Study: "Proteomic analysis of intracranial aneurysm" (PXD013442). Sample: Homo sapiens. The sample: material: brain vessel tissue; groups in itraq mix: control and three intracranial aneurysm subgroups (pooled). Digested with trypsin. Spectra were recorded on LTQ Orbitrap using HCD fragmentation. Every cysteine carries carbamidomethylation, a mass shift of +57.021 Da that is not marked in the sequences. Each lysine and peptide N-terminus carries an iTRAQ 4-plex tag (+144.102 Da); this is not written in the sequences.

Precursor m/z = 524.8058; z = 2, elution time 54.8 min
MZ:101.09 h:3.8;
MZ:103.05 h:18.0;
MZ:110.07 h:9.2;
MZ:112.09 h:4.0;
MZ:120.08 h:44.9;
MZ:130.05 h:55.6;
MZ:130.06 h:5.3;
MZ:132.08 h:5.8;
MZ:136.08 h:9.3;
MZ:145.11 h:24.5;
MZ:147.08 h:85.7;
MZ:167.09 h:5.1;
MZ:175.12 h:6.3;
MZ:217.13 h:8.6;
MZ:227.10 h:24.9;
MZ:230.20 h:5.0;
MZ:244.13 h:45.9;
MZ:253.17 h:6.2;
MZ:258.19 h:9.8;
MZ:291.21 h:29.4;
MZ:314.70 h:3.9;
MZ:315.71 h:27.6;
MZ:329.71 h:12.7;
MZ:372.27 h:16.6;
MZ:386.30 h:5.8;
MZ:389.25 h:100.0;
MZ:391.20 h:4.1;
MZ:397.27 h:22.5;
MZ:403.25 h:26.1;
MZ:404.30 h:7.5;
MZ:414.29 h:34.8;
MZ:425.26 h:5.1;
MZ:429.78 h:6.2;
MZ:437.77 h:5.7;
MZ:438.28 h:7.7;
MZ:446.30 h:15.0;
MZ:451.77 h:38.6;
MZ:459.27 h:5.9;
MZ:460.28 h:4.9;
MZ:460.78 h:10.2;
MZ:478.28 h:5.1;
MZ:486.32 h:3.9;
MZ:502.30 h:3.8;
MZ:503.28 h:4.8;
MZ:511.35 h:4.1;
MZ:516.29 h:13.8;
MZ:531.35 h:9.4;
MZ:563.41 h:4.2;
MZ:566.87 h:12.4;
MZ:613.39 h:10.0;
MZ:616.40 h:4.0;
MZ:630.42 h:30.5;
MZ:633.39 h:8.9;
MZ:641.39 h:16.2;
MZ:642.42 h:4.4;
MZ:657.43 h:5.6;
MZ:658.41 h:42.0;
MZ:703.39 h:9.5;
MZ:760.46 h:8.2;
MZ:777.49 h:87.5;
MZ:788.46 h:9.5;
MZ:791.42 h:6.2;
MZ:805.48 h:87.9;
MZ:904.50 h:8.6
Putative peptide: IRPFFPQ
Confidence: 99%
Alternative assignments: none close
Formula: C49[13C]3H77N12[15N]O10; Error: -1.6 ppm; Share of listed intensity explained: 64%; Bonds covered: 6 of 6; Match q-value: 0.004; From protein: Fibrinogen beta chain (FGB, P02675); Neutral mass: 1047.597 Da; Specificity: one end was not made by the enzyme
Peaks accounted for: 112.09 [imm. R-NH3], 120.08 [imm. F], 130.05 [y1-NH3], 145.11 [cleaved tag], 147.08 [y1], 227.10 [y2-NH3], 230.20 [a1], 244.13 [y2], 258.19 [b1], 329.71 [b4++], 386.30 [a2], 391.20 [y3], 397.27 [b2-NH3], 403.25 [b5++], 414.29 [b2], 451.77 [b6++], 511.35 [b3], 516.29 [precursor-NH3++], 630.42 [a4], 641.39 [b4-NH3], 658.41 [b4], 777.49 [a5], 788.46 [b5-NH3], 791.42 [y6], 805.48 [b5]